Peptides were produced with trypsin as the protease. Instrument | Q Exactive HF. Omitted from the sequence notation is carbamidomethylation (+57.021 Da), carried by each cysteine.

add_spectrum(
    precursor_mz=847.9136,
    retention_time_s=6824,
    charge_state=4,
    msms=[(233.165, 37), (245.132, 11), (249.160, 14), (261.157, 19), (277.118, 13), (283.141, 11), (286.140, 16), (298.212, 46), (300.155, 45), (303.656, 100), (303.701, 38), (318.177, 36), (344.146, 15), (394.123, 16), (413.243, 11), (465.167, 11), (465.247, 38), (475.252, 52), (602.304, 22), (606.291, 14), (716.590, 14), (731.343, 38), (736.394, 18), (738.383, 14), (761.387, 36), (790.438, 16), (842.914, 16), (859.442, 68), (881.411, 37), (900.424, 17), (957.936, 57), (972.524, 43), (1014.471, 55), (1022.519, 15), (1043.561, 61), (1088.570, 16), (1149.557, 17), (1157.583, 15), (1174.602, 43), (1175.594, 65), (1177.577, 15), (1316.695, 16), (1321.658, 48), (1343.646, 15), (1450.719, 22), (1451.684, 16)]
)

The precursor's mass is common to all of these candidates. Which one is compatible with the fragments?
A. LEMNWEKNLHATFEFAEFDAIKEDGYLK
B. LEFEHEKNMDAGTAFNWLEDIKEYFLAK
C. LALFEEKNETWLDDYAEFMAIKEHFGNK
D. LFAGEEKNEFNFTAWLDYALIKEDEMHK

Choose C, LALFEEKNETWLDDYAEFMAIKEHFGNK. The b and y ions that match come to 0 for A, 0 for B, 19 for C and 1 for D.

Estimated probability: 99%
Peaks accounted for: 859.442 (y7), 1175.594 (b10), 1043.561 (y9), 957.936 (y16(2+)), 1014.471 (y17(2+)), 1321.658 (y11), 298.212 (b3), 1174.602 (y10), 972.524 (y8), 731.343 (y6), 465.247 (y4), 318.177 (y3), 761.387 (y13(2+)), 1450.719 (y12), 602.304 (y5), 261.157 (y2), 900.424 (y15(2+)), 842.914 (y14(2+)), 394.123 (DDY internal), 344.146 (LDD internal), 1343.646 (y22(2+)), 1157.583 (b10-18), 277.118 (FE internal)